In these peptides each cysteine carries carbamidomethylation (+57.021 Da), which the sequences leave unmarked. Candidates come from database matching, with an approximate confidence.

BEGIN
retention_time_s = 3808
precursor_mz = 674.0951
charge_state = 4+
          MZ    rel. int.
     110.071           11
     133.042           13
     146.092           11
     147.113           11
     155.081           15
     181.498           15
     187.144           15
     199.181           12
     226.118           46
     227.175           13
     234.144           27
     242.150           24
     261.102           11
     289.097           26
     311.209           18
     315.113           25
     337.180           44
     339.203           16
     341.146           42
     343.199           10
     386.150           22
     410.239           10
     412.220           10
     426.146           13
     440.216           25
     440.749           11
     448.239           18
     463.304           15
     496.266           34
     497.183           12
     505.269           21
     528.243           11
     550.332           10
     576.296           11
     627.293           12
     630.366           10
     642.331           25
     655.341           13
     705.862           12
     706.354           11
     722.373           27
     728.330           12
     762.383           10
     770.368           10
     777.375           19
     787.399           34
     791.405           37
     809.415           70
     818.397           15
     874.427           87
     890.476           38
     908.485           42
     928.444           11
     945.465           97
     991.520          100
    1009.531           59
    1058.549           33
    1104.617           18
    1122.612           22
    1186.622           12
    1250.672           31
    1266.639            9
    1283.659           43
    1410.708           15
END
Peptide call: ILVHSGDSVTIQCPGAIASNPQDVSK 99%
Mods: only the fixed ones
Monoisotopic mass: 2692.3490 Da
Precursor mass error: +0.8 ppm
Share of listed intensity explained: 88%
Cleavages seen: 20 of 25
From protein: SAG-related sequence SRS25 (SRS25, S8FBZ9)
Location: 44-69
Residues whose order the peaks leave open: V3-H4, G6-D7, G15-A16, D23-V24
Fragment matches:
y1	147.113
y2	234.144
y4	448.239
y5	576.296
y6++	337.180
y7	787.399
y8	874.427
y9	945.465
y10	1058.549
y12	1186.622
y13	1283.659
y13++	642.331
b2	227.175
b4	463.304
b5	550.332
b7	722.373
b8	809.415
b9	908.485
b10	1009.531
b10++	505.269
b11	1122.612
b12	1250.672
b13	1410.708
b13++	705.862
y6-H2O	655.341
y7-NH3	770.368
y9-NH3	928.444
y13-NH3	1266.639
y15-H2O++	777.375
b8-H2O	791.405
b9-H2O	890.476
b10-H2O	991.520
b10-H2O++	496.266
b11-H2O	1104.617
a2	199.181
int. PG	155.081
int. PQ	226.118
int. IQ	242.150
int. QC-CO	261.102
int. QC	289.097
int. CPG	315.113
int. PGAI	339.203
int. PQD	341.146
int. TIQ	343.199
int. QCP	386.150
int. PGAIA	410.239
int. PQDV	440.216
imm(H)	110.071
imm(C(cam))	133.042

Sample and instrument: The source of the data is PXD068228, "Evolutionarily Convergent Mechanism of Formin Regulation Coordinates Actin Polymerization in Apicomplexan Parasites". Derived from Toxoplasma gondii ME49. Recorded for this sample: strain: ME49; extract: in-gel tryptic digest. Proteins were proteolysed with trypsin. MS/MS acquired on Orbitrap Eclipse.